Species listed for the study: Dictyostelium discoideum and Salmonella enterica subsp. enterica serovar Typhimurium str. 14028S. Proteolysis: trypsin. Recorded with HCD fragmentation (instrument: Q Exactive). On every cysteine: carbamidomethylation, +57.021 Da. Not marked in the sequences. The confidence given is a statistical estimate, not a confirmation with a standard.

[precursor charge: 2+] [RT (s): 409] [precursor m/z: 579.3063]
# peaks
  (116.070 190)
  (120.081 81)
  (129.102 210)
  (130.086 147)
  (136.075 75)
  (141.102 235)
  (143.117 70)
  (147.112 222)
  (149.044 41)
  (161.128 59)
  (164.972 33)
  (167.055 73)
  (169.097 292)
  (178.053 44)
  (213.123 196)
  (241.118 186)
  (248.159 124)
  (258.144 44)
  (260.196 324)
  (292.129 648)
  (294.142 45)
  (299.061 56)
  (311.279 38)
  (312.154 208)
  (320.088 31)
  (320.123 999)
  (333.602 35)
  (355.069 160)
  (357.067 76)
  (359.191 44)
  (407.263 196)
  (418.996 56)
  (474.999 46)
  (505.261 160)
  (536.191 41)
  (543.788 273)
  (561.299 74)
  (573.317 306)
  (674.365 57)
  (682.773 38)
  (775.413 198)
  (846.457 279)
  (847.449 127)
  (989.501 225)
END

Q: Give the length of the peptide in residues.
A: The peptide is 11 residues long.

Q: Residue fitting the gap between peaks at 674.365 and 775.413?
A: Spacing 101.048 -> threonine (T), residue mass 101.048.

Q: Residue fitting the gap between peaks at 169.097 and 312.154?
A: The spacing of 143.057 matches glutamate (E) with methylation, whose residue mass is 143.058.

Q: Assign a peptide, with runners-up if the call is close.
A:
1. APE(+14.02)ATTPVETK (probable, 90%)

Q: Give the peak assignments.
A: 147.112 y1 +K, 248.159 y2 +T, 573.317 y5 +PVE, 674.365 y6 +T, 775.413 y7 +T, 846.457 y8 +A, 989.501 y9 +E(+14.02), 543.788 y10^2 +P, 169.097 b2 +AP, 312.154 b3 +E(+14.02), 129.102 y1-H2O, 130.086 y1-NH3, 359.191 y3-H2O, 294.142 b3-H2O, 141.102 a2